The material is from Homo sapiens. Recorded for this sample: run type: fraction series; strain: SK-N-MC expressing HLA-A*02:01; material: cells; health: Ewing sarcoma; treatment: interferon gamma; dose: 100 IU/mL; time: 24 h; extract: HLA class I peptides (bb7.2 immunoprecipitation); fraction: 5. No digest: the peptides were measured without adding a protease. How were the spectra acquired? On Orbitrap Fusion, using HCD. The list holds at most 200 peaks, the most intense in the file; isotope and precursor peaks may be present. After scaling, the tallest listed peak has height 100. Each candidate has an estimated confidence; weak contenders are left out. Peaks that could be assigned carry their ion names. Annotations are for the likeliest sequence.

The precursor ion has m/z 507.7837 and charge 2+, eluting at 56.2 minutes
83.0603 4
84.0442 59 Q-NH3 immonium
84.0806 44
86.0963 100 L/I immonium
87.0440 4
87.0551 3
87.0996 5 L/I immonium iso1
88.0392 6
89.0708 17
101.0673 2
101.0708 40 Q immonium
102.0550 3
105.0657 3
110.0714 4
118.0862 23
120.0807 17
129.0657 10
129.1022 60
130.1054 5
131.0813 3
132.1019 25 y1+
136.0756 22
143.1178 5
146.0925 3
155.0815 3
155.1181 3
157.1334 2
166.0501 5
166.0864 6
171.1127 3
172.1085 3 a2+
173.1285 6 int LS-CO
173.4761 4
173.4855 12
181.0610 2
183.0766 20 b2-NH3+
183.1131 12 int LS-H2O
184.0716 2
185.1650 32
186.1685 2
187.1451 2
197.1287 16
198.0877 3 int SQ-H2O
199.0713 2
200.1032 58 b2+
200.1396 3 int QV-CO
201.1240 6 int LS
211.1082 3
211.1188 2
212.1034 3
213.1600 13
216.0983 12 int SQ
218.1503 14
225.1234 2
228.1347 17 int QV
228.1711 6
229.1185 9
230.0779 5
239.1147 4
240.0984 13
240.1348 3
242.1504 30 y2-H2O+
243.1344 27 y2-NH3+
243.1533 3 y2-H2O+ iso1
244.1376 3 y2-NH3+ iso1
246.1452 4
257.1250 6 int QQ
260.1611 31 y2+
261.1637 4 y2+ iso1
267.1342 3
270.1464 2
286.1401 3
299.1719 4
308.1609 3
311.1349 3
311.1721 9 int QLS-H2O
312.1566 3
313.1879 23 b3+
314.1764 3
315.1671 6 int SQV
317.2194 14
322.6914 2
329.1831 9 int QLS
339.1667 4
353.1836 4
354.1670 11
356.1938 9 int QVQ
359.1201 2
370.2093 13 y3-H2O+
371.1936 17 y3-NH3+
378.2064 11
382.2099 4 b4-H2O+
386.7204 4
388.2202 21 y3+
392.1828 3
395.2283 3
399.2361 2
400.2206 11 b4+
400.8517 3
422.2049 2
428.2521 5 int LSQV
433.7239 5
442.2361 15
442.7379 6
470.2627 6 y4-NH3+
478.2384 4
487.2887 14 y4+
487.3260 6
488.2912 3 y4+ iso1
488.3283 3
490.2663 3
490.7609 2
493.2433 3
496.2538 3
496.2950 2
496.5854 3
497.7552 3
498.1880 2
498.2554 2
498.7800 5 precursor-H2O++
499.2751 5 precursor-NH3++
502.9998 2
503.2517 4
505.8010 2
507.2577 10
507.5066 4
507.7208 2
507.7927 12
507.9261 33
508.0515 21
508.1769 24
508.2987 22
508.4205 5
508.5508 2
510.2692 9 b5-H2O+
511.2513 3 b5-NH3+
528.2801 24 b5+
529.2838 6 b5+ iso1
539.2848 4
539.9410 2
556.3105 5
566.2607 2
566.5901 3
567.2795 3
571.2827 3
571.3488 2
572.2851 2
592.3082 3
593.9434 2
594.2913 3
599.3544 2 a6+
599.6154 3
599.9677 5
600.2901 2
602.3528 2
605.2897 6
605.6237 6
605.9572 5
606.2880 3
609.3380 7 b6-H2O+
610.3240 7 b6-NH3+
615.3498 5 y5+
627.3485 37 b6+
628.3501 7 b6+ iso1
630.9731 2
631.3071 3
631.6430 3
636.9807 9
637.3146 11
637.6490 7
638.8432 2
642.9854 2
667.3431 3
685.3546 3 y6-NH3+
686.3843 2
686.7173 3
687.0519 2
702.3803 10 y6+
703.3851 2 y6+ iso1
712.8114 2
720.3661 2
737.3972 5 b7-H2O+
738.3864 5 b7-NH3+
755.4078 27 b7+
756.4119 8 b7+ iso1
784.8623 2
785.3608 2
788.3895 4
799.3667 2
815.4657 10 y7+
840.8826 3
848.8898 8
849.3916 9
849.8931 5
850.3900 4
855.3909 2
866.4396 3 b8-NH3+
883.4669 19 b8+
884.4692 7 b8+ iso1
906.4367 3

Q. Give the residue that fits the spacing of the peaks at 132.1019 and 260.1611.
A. A gap of 128.0592 fits glutamine (Q), residue mass 128.0586.

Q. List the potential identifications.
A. AQLSQVQQL (99%)

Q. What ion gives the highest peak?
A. Peak m/z 86.0963 -> L/I immonium: the immonium ion of leucine or isoleucine.

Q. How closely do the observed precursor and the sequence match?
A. The computed m/z is 507.7826; the error is therefore +2.3 ppm.